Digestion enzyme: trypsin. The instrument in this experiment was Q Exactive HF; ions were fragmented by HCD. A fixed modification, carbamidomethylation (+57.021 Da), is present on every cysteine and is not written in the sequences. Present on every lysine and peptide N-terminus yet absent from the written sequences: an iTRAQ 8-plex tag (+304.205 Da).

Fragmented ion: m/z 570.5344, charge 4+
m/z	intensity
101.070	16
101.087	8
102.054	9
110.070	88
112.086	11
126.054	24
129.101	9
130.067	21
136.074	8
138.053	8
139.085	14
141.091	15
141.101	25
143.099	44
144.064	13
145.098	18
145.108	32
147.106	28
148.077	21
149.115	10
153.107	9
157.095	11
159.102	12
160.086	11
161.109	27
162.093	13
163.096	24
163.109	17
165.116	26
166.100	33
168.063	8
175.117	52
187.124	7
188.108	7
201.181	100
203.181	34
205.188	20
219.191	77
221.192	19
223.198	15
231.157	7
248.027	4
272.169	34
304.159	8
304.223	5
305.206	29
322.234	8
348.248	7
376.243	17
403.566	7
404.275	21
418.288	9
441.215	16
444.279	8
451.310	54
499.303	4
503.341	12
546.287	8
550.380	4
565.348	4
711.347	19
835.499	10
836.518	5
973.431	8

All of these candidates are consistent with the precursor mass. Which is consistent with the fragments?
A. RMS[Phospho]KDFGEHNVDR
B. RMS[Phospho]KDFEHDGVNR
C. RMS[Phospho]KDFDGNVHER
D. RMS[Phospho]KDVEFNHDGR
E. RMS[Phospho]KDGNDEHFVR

C fits best.

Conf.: secure, 99%
Matched peaks:
110.07: H immonium
175.12: y1+
711.35: y6+
441.22: y3+
112.09: R-NH3 immonium
102.05: E immonium
973.43: y8+
304.16: y2+
231.16: b1++